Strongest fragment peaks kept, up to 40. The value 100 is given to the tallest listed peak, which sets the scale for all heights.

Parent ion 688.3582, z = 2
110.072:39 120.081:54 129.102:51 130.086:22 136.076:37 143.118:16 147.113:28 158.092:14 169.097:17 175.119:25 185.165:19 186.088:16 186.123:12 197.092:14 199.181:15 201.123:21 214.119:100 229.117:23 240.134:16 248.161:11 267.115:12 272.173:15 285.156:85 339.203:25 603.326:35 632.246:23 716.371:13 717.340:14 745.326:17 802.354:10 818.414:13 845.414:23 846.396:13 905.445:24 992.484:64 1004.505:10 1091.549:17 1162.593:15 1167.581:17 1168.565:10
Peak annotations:
- 147.11: y1
- 248.16: y2
- 716.37: y5
- 845.41: y6
- 992.48: y7
- 1091.55: y8
- 1162.59: y9
- 214.12: b2
- 285.16: b3
- 129.10: y1-H2O
- 130.09: y1-NH3
- 197.09: b2-NH3
- 186.12: a2
- 158.09: int. NA-CO
- 186.09: int. NA
- 632.25: int. FEW[+31.9898]H
- 110.07: H immonium
- 120.08: F immonium
Peptide candidates:
  VNAVFEW[+31.9898]HITK, probability 0.85
Elemental formula: C64H94N16O18; Mass error: +6.3 ppm; Matched intensity: 60%; Cleavages seen: 7 of 10; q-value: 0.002; Protein match: Peroxisomal multifunctional enzyme type 2 (HSD17B4, P51659); Precursor neutral mass: 1374.702 Da

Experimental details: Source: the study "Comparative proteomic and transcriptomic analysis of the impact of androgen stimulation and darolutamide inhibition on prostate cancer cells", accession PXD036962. Organism(s): Homo sapiens. Proteins were cut into peptides with trypsin. Run on Q Exactive Plus, fragmented with HCD.